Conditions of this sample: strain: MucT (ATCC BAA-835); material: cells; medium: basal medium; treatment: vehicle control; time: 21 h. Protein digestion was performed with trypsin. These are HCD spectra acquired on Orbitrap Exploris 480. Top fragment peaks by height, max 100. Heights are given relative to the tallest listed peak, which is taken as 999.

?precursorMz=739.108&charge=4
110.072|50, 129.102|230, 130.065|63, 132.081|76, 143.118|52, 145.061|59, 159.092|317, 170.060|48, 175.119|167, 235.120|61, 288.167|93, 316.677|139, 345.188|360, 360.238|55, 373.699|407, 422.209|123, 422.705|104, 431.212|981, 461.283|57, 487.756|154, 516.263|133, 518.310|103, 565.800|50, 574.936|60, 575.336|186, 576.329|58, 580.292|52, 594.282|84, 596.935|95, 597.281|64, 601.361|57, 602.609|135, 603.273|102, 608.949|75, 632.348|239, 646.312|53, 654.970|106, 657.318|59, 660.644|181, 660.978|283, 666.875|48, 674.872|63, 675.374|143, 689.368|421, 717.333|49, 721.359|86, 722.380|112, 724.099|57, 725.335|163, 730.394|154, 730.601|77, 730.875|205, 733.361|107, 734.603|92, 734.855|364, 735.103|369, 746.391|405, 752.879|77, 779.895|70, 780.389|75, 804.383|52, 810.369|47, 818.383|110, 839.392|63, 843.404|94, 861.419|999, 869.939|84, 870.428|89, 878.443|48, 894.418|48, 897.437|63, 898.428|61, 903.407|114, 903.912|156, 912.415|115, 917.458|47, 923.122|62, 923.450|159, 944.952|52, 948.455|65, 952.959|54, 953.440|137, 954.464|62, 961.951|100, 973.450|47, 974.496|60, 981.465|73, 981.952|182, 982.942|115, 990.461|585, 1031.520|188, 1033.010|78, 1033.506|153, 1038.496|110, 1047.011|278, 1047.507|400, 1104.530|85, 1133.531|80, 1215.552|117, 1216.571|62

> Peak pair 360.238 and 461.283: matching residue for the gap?
The difference is 101.045, which corresponds to threonine (T), residue mass 101.048.

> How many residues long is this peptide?
Its length is 29 residues.

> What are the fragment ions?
{"y1 +R": 175.12, "y3 +GK": 360.24, "y4 +T": 461.28, "y5 +G": 518.31, "y6^2 +G": 288.17, "y7 +G": 632.35, "y7^2": 316.68, "y8 +G": 689.37, "y8^2": 345.19, "y9 +G": 746.39, "y9^2": 373.70, "y10 +N(+0.98)": 861.42, "y10^2": 431.21, "y11 +L": 974.50, "y11^2": 487.76, "y12 +G": 1031.52, "y12^2": 516.26, "y13^2 +V": 565.80, "y16^2 +WST": 752.88, "y18^2 +PH": 869.94, "y18^3": 580.29, "y28^3": 923.12, "b11": 1215.55, "b13^2 +PH": 725.34, "b14^2 +W": 818.38, "b15^3 +S": 574.94, "b16^2 +T": 912.42, "b17^2 +V": 961.95, "b18^2 +G": 990.46, "b18^3": 660.64, "b19^2 +L": 1047.01, "b20^2 +N(+0.98)": 1104.53, "y10-H2O": 843.40, "y10-H2O^2": 422.21, "y10-NH3^2": 422.71, "b16-H2O^2": 903.41, "b16-NH3^2": 903.91, "b17-NH3^2": 953.44, "b18-H2O^2": 981.47, "b18-NH3^2": 981.95, "b19-NH3^2": 1038.50, "precursor-H2O^4": 734.60, "precursor-NH3^4": 734.86, "GS internal": 145.06, "PH internal": 235.12, "imm H": 110.07, "imm W": 159.09, "b18^3 13C": 660.98, "precursor-NH3^4 13C": 735.10, "y28^3 13C": 923.45, "b19^2 13C": 1047.51}

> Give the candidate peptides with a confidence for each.
WGGSEKGHVNYPHWSTVGLN(+0.98)GGGGGTGKR
Probability correct: 99%
Not ruled out: none

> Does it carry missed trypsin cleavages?
The missed-cleavage count is 2, with no cut after K6 and K28.

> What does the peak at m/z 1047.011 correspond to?
m/z 1047.011 corresponds to b19^2, i.e. the first 19 residues (WGGSEKGHVNYPHWSTVGL), charge 2+.